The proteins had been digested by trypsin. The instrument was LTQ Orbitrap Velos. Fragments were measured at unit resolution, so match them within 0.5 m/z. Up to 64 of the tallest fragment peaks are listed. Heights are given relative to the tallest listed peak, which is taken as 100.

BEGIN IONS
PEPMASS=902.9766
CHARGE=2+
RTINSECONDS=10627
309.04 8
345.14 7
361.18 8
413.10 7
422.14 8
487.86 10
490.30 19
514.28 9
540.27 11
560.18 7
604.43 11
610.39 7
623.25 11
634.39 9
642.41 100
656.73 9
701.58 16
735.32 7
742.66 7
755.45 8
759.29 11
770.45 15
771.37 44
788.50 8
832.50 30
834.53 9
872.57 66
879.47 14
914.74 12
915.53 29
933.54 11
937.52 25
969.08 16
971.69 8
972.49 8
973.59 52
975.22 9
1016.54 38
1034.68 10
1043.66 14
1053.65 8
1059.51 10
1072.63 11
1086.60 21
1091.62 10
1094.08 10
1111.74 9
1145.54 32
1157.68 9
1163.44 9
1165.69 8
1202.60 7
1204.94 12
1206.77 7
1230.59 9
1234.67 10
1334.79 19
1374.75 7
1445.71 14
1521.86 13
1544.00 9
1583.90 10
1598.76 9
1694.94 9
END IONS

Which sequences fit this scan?
DIIETFLTTEPLAEGR - 0.99

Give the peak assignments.
361.18: y3
642.41: y6
771.37: y7
832.50: b7
872.57: y8
915.53: b8-H2O
933.54: b8
973.59: y9
1016.54: b9-H2O
1034.68: b9
1086.60: y10
1145.54: b10-H2O
1334.79: y12
1445.71: y13-H2O